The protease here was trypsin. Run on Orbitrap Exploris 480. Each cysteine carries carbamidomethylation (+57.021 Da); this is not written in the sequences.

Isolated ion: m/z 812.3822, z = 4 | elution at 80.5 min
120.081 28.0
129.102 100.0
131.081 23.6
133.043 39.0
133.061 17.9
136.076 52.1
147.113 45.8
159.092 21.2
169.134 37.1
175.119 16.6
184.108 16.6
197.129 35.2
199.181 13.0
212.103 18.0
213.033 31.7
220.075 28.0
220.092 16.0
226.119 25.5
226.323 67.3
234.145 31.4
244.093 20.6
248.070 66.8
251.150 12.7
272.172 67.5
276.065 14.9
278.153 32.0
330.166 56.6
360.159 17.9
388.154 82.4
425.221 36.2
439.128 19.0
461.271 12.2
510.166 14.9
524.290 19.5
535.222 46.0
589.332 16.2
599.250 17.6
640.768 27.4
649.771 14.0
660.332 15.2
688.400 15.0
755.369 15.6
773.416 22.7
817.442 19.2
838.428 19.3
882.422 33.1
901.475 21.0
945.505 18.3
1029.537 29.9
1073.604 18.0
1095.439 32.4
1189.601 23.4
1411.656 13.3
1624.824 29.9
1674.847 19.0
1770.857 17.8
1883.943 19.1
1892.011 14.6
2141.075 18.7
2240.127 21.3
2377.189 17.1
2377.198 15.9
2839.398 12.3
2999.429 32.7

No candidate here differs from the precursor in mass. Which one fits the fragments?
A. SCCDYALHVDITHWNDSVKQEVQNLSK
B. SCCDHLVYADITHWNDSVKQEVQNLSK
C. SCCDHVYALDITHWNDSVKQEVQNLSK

SCCDYALHVDITHWNDSVKQEVQNLSK, choice A.

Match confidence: almost certain, 99%
Peak labels:
m/z 129.102: y1-H2O
m/z 133.043: immonium C(cam)
m/z 136.076: immonium Y
m/z 147.113: y1
m/z 159.092: immonium W
m/z 220.075: a2
m/z 234.145: y2
m/z 248.070: b2
m/z 330.166: int(DIT)
m/z 439.128: int(CDY)
m/z 461.271: y4
m/z 510.166: int(CDYA)
m/z 589.332: y5
m/z 688.400: y6
m/z 817.442: y7
m/z 945.505: y8
m/z 1073.604: y9
m/z 1674.847: y14
m/z 2141.075: y18
m/z 2240.127: y19
m/z 2377.189: y20
m/z 2839.398: y24
m/z 2999.429: y25